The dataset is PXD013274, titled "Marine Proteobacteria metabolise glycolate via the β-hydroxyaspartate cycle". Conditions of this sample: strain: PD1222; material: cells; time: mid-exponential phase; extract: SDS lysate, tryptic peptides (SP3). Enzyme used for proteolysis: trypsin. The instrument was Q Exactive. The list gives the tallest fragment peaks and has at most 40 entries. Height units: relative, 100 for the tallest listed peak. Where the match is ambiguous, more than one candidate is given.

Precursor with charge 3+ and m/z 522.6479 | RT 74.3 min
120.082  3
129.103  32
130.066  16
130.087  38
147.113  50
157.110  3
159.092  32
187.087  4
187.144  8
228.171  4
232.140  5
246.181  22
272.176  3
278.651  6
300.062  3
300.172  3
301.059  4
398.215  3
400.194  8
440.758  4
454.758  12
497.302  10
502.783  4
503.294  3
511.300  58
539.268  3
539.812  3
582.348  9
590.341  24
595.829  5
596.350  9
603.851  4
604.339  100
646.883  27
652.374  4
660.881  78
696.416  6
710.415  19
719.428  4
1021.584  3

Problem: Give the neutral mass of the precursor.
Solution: That works out to 1564.922 Da: (m/z − 1.00728) × 3.

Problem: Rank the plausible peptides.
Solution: RQDRPAAILWLVK - 99%

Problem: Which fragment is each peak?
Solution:
129.103 y1-H2O
130.087 y1-NH3
147.113 y1
159.092 imm W
228.171 y2-H2O
246.181 y2
272.176 int. LW-CO
278.651 b4++
300.172 int. LW
398.215 b7++
400.194 b3
454.758 b8++
502.783 b9-NH3++
511.300 b9++
539.268 b4-NH3
595.829 b10-NH3++
604.339 b10++
652.374 b11-NH3++
660.881 b11++
696.416 y12-H2O++
710.415 b12++
1021.584 b9

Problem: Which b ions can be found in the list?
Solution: b3, b4, b7, b8, b9, b10, b11 and b12.